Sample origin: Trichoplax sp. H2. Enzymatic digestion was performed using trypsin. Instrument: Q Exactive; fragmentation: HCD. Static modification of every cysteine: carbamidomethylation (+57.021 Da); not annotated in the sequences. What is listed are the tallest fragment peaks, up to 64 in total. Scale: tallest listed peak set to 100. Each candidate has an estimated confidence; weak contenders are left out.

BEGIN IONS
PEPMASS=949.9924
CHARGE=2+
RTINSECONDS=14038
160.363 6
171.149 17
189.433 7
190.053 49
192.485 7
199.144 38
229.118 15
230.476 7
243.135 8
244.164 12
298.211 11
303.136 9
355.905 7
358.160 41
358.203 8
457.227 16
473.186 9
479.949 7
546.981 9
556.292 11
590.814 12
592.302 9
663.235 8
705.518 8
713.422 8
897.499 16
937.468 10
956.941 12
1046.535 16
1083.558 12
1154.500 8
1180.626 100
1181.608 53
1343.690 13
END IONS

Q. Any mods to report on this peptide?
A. Modifications to report: none.

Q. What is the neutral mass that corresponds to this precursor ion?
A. In daltons, 1897.970, from (m/z − 1.00728) × 2.

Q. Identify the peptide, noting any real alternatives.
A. VVVEEYPGEPDTLLNPK (prob. 0.99)

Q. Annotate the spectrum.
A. {"a2": 171.149, "b2": 199.144, "internal VE": 229.118, "y2": 244.164, "b3": 298.211, "internal VEE": 358.160, "y3": 358.203, "internal VVEE": 457.227, "b5": 556.292, "y11^2": 590.814, "y8": 897.499, "y10": 1083.558, "y11": 1180.626, "y12": 1343.690}

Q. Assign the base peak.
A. At m/z 1180.626: y11, corresponding to the last 11 residues (PGEPDTLLNPK), charge 1+.